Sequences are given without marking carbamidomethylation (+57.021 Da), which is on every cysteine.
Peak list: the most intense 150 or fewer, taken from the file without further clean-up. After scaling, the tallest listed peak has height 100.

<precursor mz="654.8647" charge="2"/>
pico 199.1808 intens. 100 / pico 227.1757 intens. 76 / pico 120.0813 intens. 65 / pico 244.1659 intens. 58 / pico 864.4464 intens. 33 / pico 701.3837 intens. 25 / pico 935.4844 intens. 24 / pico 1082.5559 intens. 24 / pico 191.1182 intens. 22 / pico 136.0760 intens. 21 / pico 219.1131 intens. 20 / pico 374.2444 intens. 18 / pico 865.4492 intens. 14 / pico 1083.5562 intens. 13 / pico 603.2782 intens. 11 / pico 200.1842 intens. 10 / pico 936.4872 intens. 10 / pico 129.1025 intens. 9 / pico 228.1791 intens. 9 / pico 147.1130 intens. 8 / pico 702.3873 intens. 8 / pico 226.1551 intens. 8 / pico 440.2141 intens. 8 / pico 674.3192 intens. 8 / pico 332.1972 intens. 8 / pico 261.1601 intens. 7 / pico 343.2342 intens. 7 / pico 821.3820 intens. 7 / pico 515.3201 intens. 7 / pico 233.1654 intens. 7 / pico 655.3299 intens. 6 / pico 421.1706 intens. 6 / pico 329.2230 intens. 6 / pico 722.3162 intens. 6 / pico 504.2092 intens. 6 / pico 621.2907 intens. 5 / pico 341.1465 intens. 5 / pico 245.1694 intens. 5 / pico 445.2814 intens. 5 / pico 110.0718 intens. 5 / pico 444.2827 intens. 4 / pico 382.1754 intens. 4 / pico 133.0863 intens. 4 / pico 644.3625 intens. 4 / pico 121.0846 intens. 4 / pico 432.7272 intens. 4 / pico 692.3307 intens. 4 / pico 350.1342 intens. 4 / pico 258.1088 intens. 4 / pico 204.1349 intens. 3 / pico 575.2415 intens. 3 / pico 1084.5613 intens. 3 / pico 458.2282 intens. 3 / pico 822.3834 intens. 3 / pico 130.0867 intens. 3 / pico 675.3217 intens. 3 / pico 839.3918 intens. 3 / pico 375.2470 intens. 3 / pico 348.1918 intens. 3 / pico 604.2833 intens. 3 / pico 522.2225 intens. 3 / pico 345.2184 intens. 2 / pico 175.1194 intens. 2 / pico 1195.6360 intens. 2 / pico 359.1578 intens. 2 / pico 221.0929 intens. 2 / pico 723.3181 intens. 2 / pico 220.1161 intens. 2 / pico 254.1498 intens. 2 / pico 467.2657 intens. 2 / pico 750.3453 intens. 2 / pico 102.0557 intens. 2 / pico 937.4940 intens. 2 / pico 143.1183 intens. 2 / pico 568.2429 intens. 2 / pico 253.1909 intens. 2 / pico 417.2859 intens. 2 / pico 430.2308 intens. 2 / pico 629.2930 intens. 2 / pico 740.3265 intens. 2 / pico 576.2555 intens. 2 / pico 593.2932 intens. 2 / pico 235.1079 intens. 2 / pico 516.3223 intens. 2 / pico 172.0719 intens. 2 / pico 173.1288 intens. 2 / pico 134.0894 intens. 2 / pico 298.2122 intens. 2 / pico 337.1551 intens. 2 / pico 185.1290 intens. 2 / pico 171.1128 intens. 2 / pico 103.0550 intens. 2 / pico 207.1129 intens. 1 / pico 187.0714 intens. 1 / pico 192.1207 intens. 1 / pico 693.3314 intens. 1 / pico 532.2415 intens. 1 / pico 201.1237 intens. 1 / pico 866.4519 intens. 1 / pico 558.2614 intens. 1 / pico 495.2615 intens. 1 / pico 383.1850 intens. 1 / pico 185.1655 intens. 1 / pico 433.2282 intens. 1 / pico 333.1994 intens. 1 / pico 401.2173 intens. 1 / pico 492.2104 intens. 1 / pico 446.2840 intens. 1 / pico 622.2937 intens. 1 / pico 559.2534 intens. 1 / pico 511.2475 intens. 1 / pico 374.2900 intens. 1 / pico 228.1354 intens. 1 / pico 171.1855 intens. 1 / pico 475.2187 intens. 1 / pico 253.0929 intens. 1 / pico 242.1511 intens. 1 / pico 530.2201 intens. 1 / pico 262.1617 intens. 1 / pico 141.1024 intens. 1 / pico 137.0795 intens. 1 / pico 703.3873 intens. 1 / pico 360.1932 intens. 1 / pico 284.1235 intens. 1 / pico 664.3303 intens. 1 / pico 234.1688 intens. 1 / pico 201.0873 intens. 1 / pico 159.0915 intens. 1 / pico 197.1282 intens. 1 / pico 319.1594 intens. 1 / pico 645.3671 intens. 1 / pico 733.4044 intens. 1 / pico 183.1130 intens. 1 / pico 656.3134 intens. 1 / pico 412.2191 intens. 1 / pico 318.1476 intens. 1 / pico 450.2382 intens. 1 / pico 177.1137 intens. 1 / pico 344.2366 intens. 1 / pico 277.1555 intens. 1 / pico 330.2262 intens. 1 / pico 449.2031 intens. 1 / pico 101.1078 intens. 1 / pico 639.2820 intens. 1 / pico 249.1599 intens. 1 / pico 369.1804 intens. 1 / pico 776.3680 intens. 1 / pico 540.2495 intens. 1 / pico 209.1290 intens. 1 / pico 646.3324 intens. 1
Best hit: LLFAYGEATVPK, near certain
Mass error: +1.8 ppm | Explained intensity: 80%
Peak annotations: 147.1130 (y1), 244.1659 (y2), 343.2342 (y3), 444.2827 (y4), 515.3201 (y5), 644.3625 (y6), 701.3837 (y7), 864.4464 (y8), 432.7272 (y8²⁺), 935.4844 (y9), 1082.5559 (y10), 1195.6360 (y11), 227.1757 (b2), 374.2444 (b3), 445.2814 (b4), 129.1025 (y1-H2O), 130.0867 (y1-NH3), 226.1551 (y2-H2O), 199.1808 (a2), 417.2859 (a4), 173.1288 (internal TV-CO), 183.1130 (internal TV-H2O), 187.0714 (internal GE), 191.1182 (internal FA-CO), 197.1282 (internal VP), 201.0873 (internal EA), 201.1237 (internal TV), 207.1129 (internal AY-CO), 219.1131 (internal FA), 221.0929 (internal YG), 233.1654 (internal LF-CO), 235.1079 (internal AY), 258.1088 (internal GEA), 261.1601 (internal LF), 332.1972 (internal LFA), 350.1342 (internal YGE), 359.1578 (internal GEAT), 382.1754 (internal FAY), 421.1706 (internal AYGE), 495.2615 (internal LFAY), 101.1078 (immonium K), 102.0557 (immonium E), 120.0813 (immonium F), 136.0760 (immonium Y), 121.0846 (immonium F iso1), 137.0795 (immonium Y iso1), 192.1207 (internal FA-CO iso1), 200.1842 (a2 iso1), 220.1161 (internal FA iso1), 228.1791 (b2 iso1), 234.1688 (internal LF-CO iso1), 245.1694 (y2 iso1), 262.1617 (internal LF iso1), 333.1994 (internal LFA iso1), 344.2366 (y3 iso1), 375.2470 (b3 iso1), 433.2282 (y8²⁺ iso1), 446.2840 (b4 iso1), 516.3223 (y5 iso1), 645.3671 (y6 iso1), 702.3873 (y7 iso1), 703.3873 (y7 iso2), 865.4492 (y8 iso1), 866.4519 (y8 iso2), 936.4872 (y9 iso1), 937.4940 (y9 iso2), 1083.5562 (y10 iso1), 1084.5613 (y10 iso2)

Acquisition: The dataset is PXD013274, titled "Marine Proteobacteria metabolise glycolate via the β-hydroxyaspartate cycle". The sample was taken from Paracoccus denitrificans PD1222. Sample conditions: strain: PD1222; material: cells; time: mid-exponential phase; extract: SDS lysate, tryptic peptides (SP3). The protease here was trypsin. Recorded on Q Exactive.